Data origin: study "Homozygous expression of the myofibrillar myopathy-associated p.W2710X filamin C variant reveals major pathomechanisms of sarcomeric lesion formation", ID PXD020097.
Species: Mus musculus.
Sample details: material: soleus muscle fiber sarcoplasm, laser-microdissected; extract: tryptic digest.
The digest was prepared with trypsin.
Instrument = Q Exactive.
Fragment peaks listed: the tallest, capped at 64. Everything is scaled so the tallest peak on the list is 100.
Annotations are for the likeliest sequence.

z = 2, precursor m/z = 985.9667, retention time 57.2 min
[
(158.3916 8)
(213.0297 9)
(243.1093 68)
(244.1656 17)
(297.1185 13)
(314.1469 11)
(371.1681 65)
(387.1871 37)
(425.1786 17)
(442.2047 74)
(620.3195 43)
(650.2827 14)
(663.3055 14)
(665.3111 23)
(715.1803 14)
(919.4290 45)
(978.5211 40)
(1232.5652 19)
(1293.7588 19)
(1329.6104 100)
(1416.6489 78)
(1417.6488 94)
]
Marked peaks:
620.3195 → y5
919.4290 → y8 +PSD
1232.5652 → y11 +PSE
1329.6104 → y12 +P
665.3111 → y12++
1416.6489 → y13 +S
243.1093 → b2 +[Carbamidomethyl]-NA
314.1469 → b3 +A
371.1681 → b4 +G
442.2047 → b5 +A
297.1185 → b3-NH3
425.1786 → b5-NH3
387.1871 → internal-SDAI
1417.6488 → y13 M+1
Candidate peptides:
1) [Carbamidomethyl]-NAAGAISPPSEPSDAITC[Carbamidomethyl]R	0.65
2) anything else	0.35